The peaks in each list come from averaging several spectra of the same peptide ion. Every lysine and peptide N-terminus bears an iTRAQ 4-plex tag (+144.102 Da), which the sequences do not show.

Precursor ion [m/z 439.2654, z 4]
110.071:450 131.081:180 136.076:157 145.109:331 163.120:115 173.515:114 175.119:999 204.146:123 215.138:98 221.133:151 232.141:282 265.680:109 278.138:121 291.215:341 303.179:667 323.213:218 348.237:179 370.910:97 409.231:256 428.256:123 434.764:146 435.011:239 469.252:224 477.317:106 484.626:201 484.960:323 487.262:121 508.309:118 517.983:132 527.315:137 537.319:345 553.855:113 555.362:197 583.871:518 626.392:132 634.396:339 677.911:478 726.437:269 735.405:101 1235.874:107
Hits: {"SAPSTGGVKKPHR": 0.99}
Modified residues: only the fixed ones
Chemical formula: C68[13C]9H132N23[15N]3O20
Share of listed intensity explained: 73%
Residues whose order the peaks leave open: G7-V8, P11-H12
Identified fragments: 175.119 y1; 409.231 y3; 477.317 y5^2; 555.362 y7^2; 583.871 y8^2; 634.396 y9^2; 677.911 y10^2; 726.437 y11^2; 484.626 y11^3; 508.309 y12^3; 232.141 b1; 303.179 b2; 487.262 b4; 537.319 b9^2; 527.315 b12^3; 469.252 b4-H2O; 204.146 a1; 434.764 prec-H2O^4; 435.011 prec-NH3^4; 110.071 Imm-H; 145.109 cleaved tag; 484.960 y11^3 isotope

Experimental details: The sample was obtained from Plasmodium falciparum. The peptide ions were fragmented by HCD.